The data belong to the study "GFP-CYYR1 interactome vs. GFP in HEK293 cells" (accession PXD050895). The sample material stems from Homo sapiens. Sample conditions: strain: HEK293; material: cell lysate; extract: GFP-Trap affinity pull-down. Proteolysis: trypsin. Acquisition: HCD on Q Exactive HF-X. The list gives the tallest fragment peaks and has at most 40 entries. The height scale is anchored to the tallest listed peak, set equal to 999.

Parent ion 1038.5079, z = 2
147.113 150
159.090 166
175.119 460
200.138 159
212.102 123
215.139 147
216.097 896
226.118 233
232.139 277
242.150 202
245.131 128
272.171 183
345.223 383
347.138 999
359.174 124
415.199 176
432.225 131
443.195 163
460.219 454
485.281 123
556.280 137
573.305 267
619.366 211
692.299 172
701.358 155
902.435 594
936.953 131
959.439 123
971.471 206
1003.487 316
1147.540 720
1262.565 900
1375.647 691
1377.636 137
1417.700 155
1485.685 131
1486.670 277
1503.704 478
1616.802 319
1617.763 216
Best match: TNMLLQLDGSTPICEDIGR (0.99)
Formula: C86H146N24O31S2
Precursor error: -0.7 ppm
Matched intensity: 79%
Cleavages seen: 13 of 18
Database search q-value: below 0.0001
Source protein: Mitochondrial-processing peptidase subunit beta (PMPCB, O75439)
Protein positions: 406-424
Protein's organism: Homo sapiens
Neutral mass: 2075.001 Da
Fragment assignments:
175.12	y1
232.14	y2
345.22	y3
692.30	y6
902.44	y8
1003.49	y9
1147.54	y11
1262.57	y12
1375.65	y13
1503.70	y14
1616.80	y15
216.10	b2
347.14	b3
460.22	b4
573.31	b5
701.36	b6
1485.69	y14-H2O
1486.67	y14-NH3
443.20	b4-NH3
556.28	b5-NH3
432.23	a4
242.15	internal-LQ
245.13	internal-ML
359.17	internal-NML
415.20	internal-TPIC